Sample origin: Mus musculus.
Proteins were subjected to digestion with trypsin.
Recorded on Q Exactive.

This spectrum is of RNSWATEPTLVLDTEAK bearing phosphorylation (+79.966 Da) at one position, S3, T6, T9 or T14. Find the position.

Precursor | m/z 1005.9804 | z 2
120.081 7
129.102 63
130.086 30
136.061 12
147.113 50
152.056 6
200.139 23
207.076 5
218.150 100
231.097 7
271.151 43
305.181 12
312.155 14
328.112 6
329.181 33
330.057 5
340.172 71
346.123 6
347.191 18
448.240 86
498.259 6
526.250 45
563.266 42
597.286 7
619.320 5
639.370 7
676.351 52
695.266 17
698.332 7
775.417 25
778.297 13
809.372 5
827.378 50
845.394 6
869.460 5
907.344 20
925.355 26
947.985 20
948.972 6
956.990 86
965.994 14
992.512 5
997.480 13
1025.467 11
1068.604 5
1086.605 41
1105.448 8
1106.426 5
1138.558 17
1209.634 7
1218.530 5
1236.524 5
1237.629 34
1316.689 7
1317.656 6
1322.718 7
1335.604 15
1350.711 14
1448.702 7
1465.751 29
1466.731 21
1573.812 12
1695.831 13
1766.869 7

S3 accounts for b(5) at 695.266, y(12) at 1316.689 and y(14) at 1573.812, which T6 cannot do. b(5) at 695.266, b(7) at 925.355 and y(10) at 1086.605 can be matched with the modification on S3, but not with it on T9. What is seen for y(4) at 448.240, y(5) at 563.266 and y(10) at 1086.605 fits S3 and does not fit T14. The modification lies on S3, hence RNS[+79.9663]WATEPTLVLDTEAK.

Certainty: confident, 99%
Annotation:
129.102,y(1)-H2O
130.086,y(1)-NH3
147.113,y(1)
200.139,y(2)-H2O
218.150,y(2)
231.097,internal TE
271.151,b(2)
328.112,internal DTE-H2O
329.181,y(3)-H2O
340.172,b(3)-H3PO4
346.123,internal DTE
347.191,y(3)
448.240,y(4)
526.250,b(4)-H3PO4
563.266,y(5)
597.286,b(5)-H3PO4
619.320,b(11)-H3PO4^2+
639.370,internal PTLVLD
676.351,y(6)
695.266,b(5)
698.332,b(6)-H3PO4
775.417,y(7)
778.297,b(6)-H2O
827.378,b(7)-H3PO4
907.344,b(7)-H2O
925.355,b(7)
956.990,prec-H3PO4^2+
1086.605,y(10)
1105.448,b(9)-H2O
1106.426,b(9)-NH3
1138.558,b(10)-H3PO4
1218.530,b(10)-H2O
1237.629,b(11)-H3PO4
1316.689,y(12)
1335.604,b(11)
1350.711,b(12)-H3PO4
1448.702,b(12)
1465.751,b(13)-H3PO4
1573.812,y(14)
1695.831,b(15)-H3PO4
1766.869,b(16)-H3PO4